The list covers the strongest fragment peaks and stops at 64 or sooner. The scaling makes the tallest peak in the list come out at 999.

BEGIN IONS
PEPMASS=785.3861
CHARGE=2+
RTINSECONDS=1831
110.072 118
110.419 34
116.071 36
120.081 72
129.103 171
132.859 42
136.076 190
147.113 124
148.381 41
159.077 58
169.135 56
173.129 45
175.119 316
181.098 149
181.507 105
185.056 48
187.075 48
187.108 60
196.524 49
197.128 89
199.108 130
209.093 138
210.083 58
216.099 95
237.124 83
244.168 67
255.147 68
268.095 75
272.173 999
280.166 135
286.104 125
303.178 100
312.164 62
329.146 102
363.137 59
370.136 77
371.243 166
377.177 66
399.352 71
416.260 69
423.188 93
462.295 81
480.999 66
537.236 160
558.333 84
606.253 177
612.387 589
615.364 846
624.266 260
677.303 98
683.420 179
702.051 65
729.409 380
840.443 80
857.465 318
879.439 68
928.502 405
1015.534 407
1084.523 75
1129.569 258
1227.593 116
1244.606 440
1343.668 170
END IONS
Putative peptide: EPVDNSAQNPFVPR (confidence 0.99)
Theoretical neutral mass: 1568.7583 Da; Bonds covered: 11 of 13; Protein match: Exosome complex component 10 homolog (Rrp6, Q9VFF3); Organism: Drosophila melanogaster; Precursor neutral mass: 1568.758 Da; Residues whose order the peaks leave open: E1-P2, P10-F11
Matched peaks: imm F (120.081), internal SA (159.077), internal PV-CO (169.135), y1 (175.119), internal PV (197.128), a2 (199.108), b2-H2O (209.093), y2-NH3 (255.147), y2 (272.173), internal VDN (329.146), y3 (371.243), b4-H2O (423.188), b5-H2O (537.236), y5 (615.364), b6-H2O (624.266), y6 (729.409), y7-NH3 (840.443), y7 (857.465), y8 (928.502), y9 (1015.534), y10 (1129.569), y11 (1244.606), y12 (1343.668)

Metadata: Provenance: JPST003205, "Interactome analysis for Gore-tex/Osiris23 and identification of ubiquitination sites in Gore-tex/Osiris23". Organism(s): Drosophila melanogaster. Conditions of this sample: strain: Schneider 2 (S2) cells; material: cultured cells; medium: Sf-900II serum-free medium. Proteins were digested with trypsin.